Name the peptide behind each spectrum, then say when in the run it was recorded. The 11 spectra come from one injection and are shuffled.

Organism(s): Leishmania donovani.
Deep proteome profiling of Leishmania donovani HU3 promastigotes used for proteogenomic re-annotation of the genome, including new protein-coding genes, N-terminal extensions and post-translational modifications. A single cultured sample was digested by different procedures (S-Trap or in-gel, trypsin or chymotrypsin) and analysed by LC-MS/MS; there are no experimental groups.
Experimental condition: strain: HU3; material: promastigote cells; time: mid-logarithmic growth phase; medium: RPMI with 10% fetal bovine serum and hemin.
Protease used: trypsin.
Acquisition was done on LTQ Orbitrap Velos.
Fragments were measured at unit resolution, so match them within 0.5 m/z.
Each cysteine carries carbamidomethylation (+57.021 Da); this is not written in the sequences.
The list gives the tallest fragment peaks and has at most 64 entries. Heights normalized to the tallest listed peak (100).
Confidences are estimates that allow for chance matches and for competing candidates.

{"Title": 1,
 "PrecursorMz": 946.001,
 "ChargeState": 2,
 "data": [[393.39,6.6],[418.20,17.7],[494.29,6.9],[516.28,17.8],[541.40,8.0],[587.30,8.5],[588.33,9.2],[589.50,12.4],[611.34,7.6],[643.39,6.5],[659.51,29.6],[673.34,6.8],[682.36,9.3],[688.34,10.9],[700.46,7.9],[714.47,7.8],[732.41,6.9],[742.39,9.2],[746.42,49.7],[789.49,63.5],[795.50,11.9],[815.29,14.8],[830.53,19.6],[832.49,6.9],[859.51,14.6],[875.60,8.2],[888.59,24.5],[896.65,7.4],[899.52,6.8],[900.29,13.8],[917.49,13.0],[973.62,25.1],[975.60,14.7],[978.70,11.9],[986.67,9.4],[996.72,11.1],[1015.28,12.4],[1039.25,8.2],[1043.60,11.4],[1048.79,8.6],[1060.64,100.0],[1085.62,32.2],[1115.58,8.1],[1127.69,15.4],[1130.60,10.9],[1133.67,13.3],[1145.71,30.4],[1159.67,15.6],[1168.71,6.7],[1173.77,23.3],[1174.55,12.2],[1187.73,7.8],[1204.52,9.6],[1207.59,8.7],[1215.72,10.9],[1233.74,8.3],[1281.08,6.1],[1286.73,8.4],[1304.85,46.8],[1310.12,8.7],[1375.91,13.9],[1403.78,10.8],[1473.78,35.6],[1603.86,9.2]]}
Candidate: VASTEVMLSNLSAAVEAAK - 0.99
Peak labels:
1060.64,y11
746.42,y8
1304.85,y13
1473.78,b15
1145.71,b11
659.51,y7
973.62,y10
1173.77,y12
418.20,y4
1127.69,b11-H2O
859.51,y9
1043.60,y11-NH3
1215.72,b12-NH3
1403.78,y14
588.33,y6
587.30,b6
1286.73,b13-NH3 or y13-H2O
700.46,b7-H2O
896.65,y18++
Eluted at 168.0 min

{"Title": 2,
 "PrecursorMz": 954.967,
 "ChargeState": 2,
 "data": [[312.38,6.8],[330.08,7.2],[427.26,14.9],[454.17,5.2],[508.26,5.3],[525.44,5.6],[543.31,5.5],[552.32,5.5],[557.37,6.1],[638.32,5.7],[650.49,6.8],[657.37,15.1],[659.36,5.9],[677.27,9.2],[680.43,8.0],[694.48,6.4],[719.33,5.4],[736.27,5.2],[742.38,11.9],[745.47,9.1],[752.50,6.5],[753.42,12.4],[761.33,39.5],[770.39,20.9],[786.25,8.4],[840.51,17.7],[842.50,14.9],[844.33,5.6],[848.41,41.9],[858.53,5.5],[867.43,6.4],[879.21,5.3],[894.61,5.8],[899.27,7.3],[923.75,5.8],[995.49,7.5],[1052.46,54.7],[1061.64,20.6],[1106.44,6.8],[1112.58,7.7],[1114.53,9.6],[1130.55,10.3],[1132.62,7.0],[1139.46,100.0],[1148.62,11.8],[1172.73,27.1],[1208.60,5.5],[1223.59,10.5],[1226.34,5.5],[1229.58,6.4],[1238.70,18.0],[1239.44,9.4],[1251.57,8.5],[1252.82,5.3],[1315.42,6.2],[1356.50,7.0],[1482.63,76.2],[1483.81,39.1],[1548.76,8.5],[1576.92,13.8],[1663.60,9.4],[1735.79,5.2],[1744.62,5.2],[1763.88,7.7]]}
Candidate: LNAQPFVSGFSPSSEDAR - 0.99
Peak labels:
1139.46,y11
1482.63,y14
1052.46,y10
848.41,y8
761.33,y7
1483.81,y14 isotope
770.39,b7
1061.64,b10
1238.70,y12
840.51,b8-NH3
427.26,b4
753.42,b7-NH3
742.38,a7
1148.62,b11
1130.55,b11-H2O
1548.76,b15
995.49,y9
752.50,b7-H2O
Eluted at 128.2 min

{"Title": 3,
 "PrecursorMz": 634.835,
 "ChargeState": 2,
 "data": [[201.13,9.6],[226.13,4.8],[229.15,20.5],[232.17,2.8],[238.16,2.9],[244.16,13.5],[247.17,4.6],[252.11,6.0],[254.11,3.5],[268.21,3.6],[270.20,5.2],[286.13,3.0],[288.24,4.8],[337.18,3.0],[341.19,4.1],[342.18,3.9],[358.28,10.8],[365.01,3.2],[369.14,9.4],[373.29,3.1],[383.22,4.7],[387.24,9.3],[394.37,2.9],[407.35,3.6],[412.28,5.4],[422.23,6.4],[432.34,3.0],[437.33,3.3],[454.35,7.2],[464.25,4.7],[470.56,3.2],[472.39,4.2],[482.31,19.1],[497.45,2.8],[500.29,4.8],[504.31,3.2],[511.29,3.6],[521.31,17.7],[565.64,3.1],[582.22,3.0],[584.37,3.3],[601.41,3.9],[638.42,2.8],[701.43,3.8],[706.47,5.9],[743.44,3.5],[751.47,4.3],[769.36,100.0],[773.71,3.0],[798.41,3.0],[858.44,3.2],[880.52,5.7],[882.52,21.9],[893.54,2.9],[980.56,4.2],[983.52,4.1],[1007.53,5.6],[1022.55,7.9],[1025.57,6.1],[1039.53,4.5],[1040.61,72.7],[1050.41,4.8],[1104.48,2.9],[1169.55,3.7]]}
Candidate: VEGTIFTYNPK - 0.99
Peak labels:
769.36,y6
1040.61,y9
882.52,y7
229.15,b2
482.31,b5-H2O
521.31,y4
244.16,y2
358.28,y3
201.13,a2
369.14,b4-H2O
387.24,b4
1022.55,y9-H2O
1025.57,b9
1007.53,b9-H2O
500.29,b5
751.47,y6-H2O
341.19,y3-NH3
983.52,y8
1169.55,y10
268.21,b3-H2O
504.31,y4-NH3
286.13,b3
1104.48,b10-H2O
893.54,b8-H2O
Eluted at 105.4 min

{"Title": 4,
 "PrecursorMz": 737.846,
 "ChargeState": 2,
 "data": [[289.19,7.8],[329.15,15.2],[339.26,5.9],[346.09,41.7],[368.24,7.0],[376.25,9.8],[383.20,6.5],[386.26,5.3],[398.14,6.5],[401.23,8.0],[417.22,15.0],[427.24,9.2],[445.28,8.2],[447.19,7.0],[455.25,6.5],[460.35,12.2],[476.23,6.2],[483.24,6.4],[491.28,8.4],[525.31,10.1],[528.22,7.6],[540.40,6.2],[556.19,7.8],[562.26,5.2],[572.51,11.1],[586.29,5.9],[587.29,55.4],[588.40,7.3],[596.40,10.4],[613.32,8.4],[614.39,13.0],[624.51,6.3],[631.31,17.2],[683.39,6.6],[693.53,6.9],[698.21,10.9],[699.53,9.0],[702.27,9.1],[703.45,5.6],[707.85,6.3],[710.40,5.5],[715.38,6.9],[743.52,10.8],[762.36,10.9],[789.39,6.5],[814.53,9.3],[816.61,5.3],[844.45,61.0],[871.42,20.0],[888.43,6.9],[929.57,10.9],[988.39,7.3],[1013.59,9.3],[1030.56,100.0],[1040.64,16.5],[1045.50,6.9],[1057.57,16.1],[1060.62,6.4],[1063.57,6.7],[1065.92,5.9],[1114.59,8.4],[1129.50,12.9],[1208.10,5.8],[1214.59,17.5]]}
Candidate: CNAVWEQPESVR - 0.99
Peak labels:
1030.56,y8
844.45,y7
587.29,y5
346.09,b3
871.42,b7-NH3
631.31,b5
329.15,b3-NH3
417.22,a4
614.39,b5-NH3
1129.50,y9
427.24,b4-H2O
613.32,b5-H2O
1114.59,b9
445.28,b4
588.40,y5 isotope
715.38,y6
888.43,b7
Eluted at 88.7 min

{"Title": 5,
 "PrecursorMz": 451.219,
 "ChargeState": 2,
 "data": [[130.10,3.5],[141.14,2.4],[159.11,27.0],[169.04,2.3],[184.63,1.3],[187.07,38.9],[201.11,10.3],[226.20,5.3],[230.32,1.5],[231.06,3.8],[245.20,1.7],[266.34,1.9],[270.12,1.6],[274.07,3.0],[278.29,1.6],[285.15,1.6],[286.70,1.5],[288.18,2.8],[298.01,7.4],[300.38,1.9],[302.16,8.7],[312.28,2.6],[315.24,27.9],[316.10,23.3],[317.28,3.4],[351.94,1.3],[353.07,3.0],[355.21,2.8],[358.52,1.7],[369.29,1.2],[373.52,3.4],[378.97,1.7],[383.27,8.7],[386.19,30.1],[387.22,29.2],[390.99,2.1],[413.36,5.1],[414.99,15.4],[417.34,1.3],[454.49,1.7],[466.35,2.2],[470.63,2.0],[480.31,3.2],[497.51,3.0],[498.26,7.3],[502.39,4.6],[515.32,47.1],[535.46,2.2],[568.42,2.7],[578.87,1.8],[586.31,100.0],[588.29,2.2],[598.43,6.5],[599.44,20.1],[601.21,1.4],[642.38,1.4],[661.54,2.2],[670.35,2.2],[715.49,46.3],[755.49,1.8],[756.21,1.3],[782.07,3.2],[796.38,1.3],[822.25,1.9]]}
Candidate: DAEAEAPAK - 0.99
Peak labels:
586.31,y6
515.32,y5
715.49,y7
187.07,b2
386.19,y4
315.24,y3
159.11,a2
316.10,b3
201.11,y2-NH3
130.10,y1-NH3
288.18,a3
169.04,b2-H2O
Eluted at 17.9 min

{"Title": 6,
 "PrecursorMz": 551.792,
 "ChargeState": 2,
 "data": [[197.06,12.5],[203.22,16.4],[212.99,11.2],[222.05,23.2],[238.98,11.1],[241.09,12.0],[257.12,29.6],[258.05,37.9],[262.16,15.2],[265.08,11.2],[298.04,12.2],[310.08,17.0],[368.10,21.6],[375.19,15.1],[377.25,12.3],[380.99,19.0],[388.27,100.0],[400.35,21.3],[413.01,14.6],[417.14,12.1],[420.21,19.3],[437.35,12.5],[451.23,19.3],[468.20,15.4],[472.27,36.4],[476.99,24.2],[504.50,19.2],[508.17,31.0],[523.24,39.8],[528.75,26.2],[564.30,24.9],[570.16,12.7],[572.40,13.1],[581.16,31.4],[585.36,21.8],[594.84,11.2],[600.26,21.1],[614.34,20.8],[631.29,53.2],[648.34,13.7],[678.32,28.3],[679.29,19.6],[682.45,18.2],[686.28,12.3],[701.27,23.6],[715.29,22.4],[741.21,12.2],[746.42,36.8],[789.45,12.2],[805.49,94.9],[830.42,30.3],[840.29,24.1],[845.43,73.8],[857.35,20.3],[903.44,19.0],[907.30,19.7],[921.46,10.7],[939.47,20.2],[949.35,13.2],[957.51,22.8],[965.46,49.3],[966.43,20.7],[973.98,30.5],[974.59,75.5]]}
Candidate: KEVDQDLQK - 0.99
Peak labels:
388.27,y3
974.59,y8
845.43,y7
631.29,y5
258.05,b2
746.42,y6
472.27,b4
257.12,y2-H2O
715.29,b6
600.26,b5
614.34,y5-NH3
939.47,b8-NH3
241.09,b2-NH3
Eluted at 21.3 min

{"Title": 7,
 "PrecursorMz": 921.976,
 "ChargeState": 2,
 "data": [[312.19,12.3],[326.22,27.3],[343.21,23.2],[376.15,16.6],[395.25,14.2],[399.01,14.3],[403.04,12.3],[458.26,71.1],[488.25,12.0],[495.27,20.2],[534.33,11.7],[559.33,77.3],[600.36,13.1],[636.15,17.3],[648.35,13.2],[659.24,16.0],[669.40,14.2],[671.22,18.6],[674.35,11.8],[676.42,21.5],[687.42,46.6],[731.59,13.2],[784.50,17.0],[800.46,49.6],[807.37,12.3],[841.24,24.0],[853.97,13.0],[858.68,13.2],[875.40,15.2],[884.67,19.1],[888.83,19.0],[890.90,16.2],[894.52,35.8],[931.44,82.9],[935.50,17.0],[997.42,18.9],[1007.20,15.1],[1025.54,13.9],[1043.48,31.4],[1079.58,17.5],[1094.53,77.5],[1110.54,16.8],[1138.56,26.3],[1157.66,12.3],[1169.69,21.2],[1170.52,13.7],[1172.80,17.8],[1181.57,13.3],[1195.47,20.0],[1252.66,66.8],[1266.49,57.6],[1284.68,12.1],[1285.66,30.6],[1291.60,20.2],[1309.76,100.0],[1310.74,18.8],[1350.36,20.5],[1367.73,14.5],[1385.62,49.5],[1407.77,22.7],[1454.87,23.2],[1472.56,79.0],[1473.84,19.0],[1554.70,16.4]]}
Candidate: LSAVYGGTYMLQTPVDK - 0.99
Peak labels:
1309.76,y12
931.44,y8
1472.56,y13
1094.53,y9
559.33,y5
458.26,y4
1252.66,y11
800.46,y7
1385.62,b13
687.42,y6
894.52,b9-H2O
1043.48,b10
1138.56,b11-H2O
343.21,a4 or y3-H2O
1291.60,y12-H2O
1195.47,y10
1310.74,y12 isotope
1367.73,b13-H2O
669.40,y6-H2O
1025.54,b10-H2O
648.35,b7
1284.68,b12
534.33,b5
Eluted at 137.6 min

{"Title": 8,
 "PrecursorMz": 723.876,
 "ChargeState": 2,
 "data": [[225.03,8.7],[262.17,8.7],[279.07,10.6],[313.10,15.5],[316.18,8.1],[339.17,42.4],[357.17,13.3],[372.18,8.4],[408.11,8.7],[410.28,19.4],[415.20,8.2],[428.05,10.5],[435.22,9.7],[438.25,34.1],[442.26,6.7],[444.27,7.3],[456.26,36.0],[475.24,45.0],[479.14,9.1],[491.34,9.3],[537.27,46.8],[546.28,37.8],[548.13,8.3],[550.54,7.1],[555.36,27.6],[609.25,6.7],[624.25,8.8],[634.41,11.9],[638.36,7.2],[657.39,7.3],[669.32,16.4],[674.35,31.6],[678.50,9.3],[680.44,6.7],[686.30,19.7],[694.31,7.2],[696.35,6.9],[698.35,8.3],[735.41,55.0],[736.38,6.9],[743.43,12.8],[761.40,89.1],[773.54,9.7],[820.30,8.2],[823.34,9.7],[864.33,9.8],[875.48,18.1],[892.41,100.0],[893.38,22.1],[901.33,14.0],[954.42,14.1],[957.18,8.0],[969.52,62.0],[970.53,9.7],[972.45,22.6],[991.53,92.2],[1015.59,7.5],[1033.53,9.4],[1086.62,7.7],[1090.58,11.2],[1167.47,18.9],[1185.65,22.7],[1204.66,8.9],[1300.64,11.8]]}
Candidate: EINVVMSQANVSR - 0.99
Peak labels:
892.41,y8
991.53,y9
761.40,y7
537.27,b5-H2O
475.24,y4
339.17,b3-H2O
546.28,y5
456.26,b4
438.25,b4-H2O
674.35,y6
555.36,b5
1185.65,b11
972.45,b9
893.38,y8 isotope
686.30,b6
1167.47,b11-H2O
669.32,b6-NH3
954.42,b9-H2O
901.33,b8
357.17,b3
1300.64,y12-NH3
1090.58,y10
1204.66,y11
262.17,y2
225.03,b2-H2O
1086.62,b10
657.39,y6-NH3
Eluted at 90.8 min

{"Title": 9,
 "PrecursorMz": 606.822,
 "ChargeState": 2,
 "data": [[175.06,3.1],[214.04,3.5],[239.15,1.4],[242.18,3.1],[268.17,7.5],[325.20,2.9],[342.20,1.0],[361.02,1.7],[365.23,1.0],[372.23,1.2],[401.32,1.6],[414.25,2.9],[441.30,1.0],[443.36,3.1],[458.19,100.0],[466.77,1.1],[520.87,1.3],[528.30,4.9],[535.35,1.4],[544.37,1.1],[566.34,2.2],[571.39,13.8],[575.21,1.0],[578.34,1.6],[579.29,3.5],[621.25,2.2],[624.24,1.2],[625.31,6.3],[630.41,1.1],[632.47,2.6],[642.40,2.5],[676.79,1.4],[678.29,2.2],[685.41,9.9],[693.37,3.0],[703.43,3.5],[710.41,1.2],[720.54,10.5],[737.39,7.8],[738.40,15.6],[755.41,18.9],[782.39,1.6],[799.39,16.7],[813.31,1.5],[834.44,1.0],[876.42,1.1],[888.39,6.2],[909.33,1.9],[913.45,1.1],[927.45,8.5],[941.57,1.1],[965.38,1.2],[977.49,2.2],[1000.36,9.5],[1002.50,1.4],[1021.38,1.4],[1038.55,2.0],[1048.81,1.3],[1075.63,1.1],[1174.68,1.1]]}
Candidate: ATLQNNLPGER - 0.99
Peak labels:
458.19,y4
755.41,b7
799.39,y7
738.40,b7-NH3
571.39,y5
685.41,y6
927.45,y8
737.39,b7-H2O
268.17,b3-H2O
625.31,b6-NH3
528.30,b5
175.06,y1
414.25,b4
642.40,b6
1038.55,b10
Eluted at 63.1 min

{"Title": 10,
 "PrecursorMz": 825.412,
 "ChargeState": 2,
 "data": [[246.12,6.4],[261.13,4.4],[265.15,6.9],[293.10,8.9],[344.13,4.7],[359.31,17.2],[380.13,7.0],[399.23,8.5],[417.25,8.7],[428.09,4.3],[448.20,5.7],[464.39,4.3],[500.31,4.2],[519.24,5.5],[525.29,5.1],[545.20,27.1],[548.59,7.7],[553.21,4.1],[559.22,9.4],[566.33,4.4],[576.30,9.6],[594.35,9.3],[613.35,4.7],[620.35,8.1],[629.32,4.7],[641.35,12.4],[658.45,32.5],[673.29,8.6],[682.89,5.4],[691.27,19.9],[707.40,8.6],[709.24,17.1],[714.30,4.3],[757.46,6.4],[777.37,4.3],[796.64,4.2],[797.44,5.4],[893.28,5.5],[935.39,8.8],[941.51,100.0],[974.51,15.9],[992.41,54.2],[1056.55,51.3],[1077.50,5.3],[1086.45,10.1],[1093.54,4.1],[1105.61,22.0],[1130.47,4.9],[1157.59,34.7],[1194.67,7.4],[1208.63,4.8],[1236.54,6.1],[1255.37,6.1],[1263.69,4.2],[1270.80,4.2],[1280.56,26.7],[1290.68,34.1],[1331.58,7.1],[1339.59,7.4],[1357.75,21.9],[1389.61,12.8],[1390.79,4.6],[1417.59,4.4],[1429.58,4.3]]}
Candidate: LM(ox)VGQLGDSLTAEDGK - 0.99
Peak labels:
992.41,y10
1290.68,y13
658.45,b6
545.20,b5
1105.61,y11
974.51,y10-H2O
1389.61,y14
641.35,b6-NH3
935.39,y9
417.25,b4
399.23,b4-H2O
620.35,y6
1331.58,b13
448.20,y4
519.24,y5
1390.79,y14 isotope
261.13,b2
1429.58,b14-NH3
553.21,y11++
Eluted at 116.8 min

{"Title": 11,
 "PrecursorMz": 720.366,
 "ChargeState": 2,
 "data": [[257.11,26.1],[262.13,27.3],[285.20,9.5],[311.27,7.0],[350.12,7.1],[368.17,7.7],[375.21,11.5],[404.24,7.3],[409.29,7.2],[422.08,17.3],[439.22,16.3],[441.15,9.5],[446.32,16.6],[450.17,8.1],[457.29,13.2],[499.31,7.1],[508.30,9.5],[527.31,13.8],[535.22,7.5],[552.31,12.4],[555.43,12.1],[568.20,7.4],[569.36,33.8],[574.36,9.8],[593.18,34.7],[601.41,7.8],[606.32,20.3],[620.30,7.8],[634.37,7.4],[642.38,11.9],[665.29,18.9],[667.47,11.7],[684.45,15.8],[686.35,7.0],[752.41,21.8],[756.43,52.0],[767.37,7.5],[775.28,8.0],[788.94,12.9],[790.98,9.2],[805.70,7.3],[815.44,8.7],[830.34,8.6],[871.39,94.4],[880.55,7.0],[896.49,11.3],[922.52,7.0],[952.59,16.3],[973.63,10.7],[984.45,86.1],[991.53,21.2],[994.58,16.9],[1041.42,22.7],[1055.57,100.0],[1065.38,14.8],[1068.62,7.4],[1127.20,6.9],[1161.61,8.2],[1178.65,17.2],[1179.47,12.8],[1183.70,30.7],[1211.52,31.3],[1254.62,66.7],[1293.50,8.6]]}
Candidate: GQAQALDYFAIDK - 0.99
Peak labels:
1055.57,y9
871.39,y7
984.45,y8
1254.62,y11
756.43,y6
593.18,y5
569.36,b6
1183.70,y10
262.13,y2
257.11,b3
1178.65,b11
994.58,b9
446.32,y4
439.22,b5-NH3
684.45,b7
1179.47,b11 isotope
552.31,b6-NH3
375.21,y3
1293.50,b12
830.34,b8-NH3
1161.61,b11-NH3
368.17,b4-NH3
Eluted at 135.3 min